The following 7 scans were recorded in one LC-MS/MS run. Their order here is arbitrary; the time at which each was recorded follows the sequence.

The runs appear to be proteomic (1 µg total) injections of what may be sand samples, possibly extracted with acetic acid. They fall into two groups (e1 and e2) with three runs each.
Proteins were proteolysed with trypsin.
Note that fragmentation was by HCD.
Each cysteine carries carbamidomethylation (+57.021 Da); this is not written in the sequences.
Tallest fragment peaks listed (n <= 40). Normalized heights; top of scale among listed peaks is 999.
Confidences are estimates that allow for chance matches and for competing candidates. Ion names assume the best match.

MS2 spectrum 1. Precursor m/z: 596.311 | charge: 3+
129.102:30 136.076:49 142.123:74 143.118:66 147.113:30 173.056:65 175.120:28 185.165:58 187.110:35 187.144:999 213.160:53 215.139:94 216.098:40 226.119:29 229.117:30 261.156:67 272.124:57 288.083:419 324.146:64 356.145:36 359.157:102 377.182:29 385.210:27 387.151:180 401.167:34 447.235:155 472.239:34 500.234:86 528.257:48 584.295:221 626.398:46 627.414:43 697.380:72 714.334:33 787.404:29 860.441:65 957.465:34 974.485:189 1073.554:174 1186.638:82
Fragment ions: 147.113 is y1 +K | 261.156 is y3 +GG | 447.235 is y4 +W | 584.295 is y5 +H | 697.380 is y6 +I | 860.441 is y7 +Y | 974.485 is y8 +N | 1073.554 is y9 +V | 1186.638 is y10 +L | 215.139 is b2 +TI | 129.102 is y1-H2O | 187.110 is y2-NH3 | 957.465 is y8-NH3 | 187.144 is a2 | 173.056 is internal DG | 185.165 is internal VL-CO | 213.160 is internal VL | 229.117 is internal ID | 272.124 is internal GDV | 288.083 is internal DGD | 324.146 is internal HW | 377.182 is internal VNY | 385.210 is internal GDVL | 387.151 is internal DGDV | 401.167 is internal IDGD | 528.257 is internal NYIH | 136.076 is imm(Y)
Sequence: TIDGDVLVNYIHWGGK
Confidence in the match: confident
RT (min): 66.0

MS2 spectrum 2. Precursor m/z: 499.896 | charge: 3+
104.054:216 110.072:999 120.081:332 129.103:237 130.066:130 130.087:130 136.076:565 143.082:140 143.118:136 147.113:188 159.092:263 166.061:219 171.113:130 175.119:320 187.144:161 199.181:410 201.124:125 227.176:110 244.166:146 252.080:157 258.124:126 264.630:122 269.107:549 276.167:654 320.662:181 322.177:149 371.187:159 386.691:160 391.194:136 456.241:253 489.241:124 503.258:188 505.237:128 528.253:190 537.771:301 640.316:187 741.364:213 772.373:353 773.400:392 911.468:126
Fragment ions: 175.119 is y1 +R | 276.167 is y2 +T | 391.194 is y3 +D | 528.253 is y4 +H | 264.630 is y4^2+ | 772.373 is y6 +PF | 386.691 is y6^2+ | 269.107 is b2 +MH | 143.082 is internal AA | 258.124 is internal WA | 104.054 is imm(M) | 110.072 is imm(H) | 120.081 is imm(F) | 159.092 is imm(W)
Sequence: MHWAAEPFHDTR
Confidence in the match: confident
RT (min): 30.0

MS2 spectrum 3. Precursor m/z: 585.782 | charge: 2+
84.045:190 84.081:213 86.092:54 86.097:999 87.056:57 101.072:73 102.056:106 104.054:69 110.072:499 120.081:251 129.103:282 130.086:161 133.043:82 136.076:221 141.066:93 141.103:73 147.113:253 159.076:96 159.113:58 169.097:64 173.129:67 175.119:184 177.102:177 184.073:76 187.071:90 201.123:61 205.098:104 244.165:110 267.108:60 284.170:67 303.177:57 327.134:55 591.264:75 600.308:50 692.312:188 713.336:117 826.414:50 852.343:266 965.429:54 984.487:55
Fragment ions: 147.113 is y1 +K | 284.170 is y2 +H | 713.336 is y5 +WDQ | 826.414 is y6 +I | 984.487 is y8 +GT | 187.071 is b2 +GE | 129.103 is y1-H2O | 130.086 is y1-NH3 | 327.134 is b4-H2O | 159.076 is a2 | 84.045 is imm(E-H2O) | 84.081 is imm(K-NH3) | 86.097 is imm(L/I) | 101.072 is imm(Q) | 102.056 is imm(E) | 110.072 is imm(H)
Sequence: GEGTIWDQHK
Confidence in the match: confident
RT (min): 22.4

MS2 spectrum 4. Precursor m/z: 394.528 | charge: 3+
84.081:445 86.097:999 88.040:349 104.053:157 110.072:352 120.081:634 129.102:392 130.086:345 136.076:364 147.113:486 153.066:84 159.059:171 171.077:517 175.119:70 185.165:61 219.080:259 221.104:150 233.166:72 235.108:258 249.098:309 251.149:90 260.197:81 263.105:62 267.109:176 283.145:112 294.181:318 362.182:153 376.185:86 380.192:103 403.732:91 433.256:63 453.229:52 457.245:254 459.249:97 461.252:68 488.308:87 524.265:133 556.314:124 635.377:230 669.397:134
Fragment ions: 147.113 is y1 +K | 294.181 is y2 +F | 457.245 is y3 +Y | 556.314 is y4 +V | 669.397 is y5 +L | 403.732 is y6^2+ +H | 129.102 is y1-H2O | 130.086 is y1-NH3 | 459.249 is y7-H2O^2+ | 88.040 is a1 | 219.080 is a2 | 249.098 is internal EH-H2O | 251.149 is internal HL | 267.109 is internal EH | 362.182 is internal EHL-H2O | 380.192 is internal EHL | 84.081 is imm(K-NH3) | 86.097 is imm(L/I) | 104.053 is imm(M) | 110.072 is imm(H) | 120.081 is imm(F) | 136.076 is imm(Y)
Sequence: DMEHLVYFK
Confidence in the match: confident
RT (min): 46.6

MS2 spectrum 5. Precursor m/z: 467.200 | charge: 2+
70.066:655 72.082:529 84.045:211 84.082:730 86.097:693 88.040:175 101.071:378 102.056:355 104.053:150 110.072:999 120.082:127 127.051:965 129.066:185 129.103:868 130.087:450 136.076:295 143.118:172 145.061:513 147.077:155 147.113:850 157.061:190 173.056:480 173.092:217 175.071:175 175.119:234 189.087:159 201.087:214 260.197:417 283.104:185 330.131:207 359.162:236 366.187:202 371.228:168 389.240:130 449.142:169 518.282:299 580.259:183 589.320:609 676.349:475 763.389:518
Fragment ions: 147.113 is y1 +K | 260.197 is y2 +I | 580.259 is y4 +CC | 359.162 is y5^2+ +H | 129.103 is y1-H2O | 130.087 is y1-NH3 | 189.087 is a2 | 84.045 is imm(E-H2O) | 84.082 is imm(K-NH3) | 86.097 is imm(L/I) | 102.056 is imm(E) | 110.072 is imm(H)
Sequence: SEHCCIK
Confidence in the match: fairly confident
RT (min): 9.7

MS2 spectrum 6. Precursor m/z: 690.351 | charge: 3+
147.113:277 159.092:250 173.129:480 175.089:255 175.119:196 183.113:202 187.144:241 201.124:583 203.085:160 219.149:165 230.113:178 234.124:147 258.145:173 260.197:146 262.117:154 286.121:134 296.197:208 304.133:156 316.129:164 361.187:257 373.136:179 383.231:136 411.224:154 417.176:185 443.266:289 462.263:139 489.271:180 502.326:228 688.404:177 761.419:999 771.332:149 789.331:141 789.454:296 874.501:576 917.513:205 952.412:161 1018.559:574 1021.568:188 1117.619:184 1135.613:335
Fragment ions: 147.113 is y1 +K | 260.197 is y2 +L | 187.144 is y3^2+ +L | 502.326 is y4 +E | 688.404 is y5 +W | 789.454 is y6 +T | 917.513 is y7 +Q | 1018.559 is y8 +T | 1117.619 is y9 +V | 203.085 is b2 +MA | 304.133 is b3 +T | 952.412 is b8 | 286.121 is b3-H2O | 771.332 is b7-H2O | 175.089 is a2 | 373.136 is internal DEQ | 417.176 is internal TWE | 159.092 is imm(W)
Sequence: MATIDEQYVTQTWELLK
Confidence in the match: confident
RT (min): 75.8

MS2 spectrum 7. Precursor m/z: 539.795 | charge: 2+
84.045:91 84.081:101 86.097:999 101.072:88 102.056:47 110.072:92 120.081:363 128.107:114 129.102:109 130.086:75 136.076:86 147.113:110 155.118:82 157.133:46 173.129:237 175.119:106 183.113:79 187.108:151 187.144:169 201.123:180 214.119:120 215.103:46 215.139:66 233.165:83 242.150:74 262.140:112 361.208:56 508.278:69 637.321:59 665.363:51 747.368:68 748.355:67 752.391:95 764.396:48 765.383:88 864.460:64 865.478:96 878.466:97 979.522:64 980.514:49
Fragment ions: 147.113 is y1 +K | 262.140 is y2 +D | 361.208 is y3 +V | 508.278 is y4 +F | 637.321 is y5 +Q[+0.9840] | 765.383 is y6 +Q | 878.466 is y7 +I | 979.522 is y8 +T | 201.123 is b2 +VT | 129.102 is y1-H2O | 130.086 is y1-NH3 | 747.368 is y6-H2O | 748.355 is y6-NH3 | 183.113 is b2-H2O | 173.129 is a2 | 187.108 is internal VD-CO | 187.144 is internal TI-CO | 215.103 is internal VD | 215.139 is internal TI | 242.150 is internal IQ | 84.045 is imm(Q-NH3) | 84.081 is imm(K-NH3) | 86.097 is imm(L/I) | 101.072 is imm(Q) | 120.081 is imm(F)
Sequence: VTIQQ[+0.9840]FVDK
Confidence in the match: confident
RT (min): 43.3